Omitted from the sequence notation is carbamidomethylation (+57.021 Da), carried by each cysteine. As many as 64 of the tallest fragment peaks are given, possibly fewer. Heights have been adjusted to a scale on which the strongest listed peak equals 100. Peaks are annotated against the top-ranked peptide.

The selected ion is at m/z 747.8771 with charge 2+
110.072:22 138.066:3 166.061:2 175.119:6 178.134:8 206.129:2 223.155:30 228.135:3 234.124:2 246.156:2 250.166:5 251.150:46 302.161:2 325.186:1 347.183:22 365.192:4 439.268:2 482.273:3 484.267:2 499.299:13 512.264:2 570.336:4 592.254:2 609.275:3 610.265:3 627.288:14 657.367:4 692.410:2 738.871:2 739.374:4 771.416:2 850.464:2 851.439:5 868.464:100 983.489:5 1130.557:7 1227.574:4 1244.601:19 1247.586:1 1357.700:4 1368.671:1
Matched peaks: 110.072 imm(H), 175.119 y1, 223.155 a2, 228.135 LN internal, 246.156 y2, 251.150 b2, 325.186 APGV internal, 347.183 b3-H2O, 365.192 b3, 482.273 y5-NH3, 484.267 a4, 499.299 y5, 512.264 b4, 570.336 y6, 609.275 b5-H2O, 610.265 b5-NH3, 627.288 b5, 657.367 y7, 738.871 parent-H2O 2+, 771.416 y8, 851.439 y9-NH3, 868.464 y9, 983.489 y10, 1130.557 y11, 1227.574 y12-NH3, 1244.601 y12
Plausible peptides:
* HLNFDPNSAPGVAR (99%)
PTMs: none | Molecular formula: C65H99N21O20 | Explained intensity: 88% | Bond coverage: 10 of 13 | Taxon: Homo sapiens

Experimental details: Sample from Homo sapiens. Spectra were acquired by HCD fragmentation.